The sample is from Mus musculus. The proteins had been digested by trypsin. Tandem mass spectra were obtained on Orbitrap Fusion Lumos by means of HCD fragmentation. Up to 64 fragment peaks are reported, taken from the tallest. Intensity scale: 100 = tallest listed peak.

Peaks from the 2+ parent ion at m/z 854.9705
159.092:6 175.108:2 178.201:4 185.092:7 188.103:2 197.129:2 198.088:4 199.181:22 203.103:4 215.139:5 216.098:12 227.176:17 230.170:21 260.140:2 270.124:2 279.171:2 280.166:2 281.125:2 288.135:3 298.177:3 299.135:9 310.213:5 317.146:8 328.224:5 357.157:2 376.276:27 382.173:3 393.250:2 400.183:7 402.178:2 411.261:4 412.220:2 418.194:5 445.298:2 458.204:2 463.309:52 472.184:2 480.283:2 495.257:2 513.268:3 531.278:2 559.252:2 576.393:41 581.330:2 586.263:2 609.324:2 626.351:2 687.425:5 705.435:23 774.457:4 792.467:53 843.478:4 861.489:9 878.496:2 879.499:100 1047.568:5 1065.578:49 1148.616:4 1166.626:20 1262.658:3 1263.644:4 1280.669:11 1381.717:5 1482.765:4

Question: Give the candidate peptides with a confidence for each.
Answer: ILTTNTWSSELSK[TMT6plex] (99%)

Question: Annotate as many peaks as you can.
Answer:
879.499: y6
792.467: y5
463.309: y2
1065.578: y7
576.393: y3
376.276: y1
705.435: y4
199.181: a2
230.170: tag ion
1166.626: y8
227.176: b2
216.098: int TN
1280.669: y9
861.489: y6-H2O
299.135: int TTN-H2O
317.146: int TTN
185.092: int TT-H2O
159.092: Imm-W
687.425: y4-H2O
310.213: b3-H2O
1381.717: y10
418.194: int TTNT
1047.568: y7-H2O
328.224: b3
215.139: int LT
198.088: int TN-H2O
774.457: y5-H2O
1263.644: y9-NH3
1482.765: y11
1148.616: y8-H2O
203.103: int TT
411.261: b4-H2O
288.135: int TW
1262.658: y9-H2O
175.108: int TT-CO
260.140: int TW-CO
188.103: int TN-CO
197.129: int LT-H2O
626.351: b6-H2O
270.124: int TW-H2O
402.178: int NTW
445.298: y2-H2O

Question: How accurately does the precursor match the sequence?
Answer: The computed m/z is 854.9696; the error is therefore +1.1 ppm.

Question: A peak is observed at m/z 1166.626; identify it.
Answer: Peak at m/z 1166.626, assigned y8: the last 8 residues (TWSSELSK), charge 1+.

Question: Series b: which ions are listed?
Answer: b2 and b3.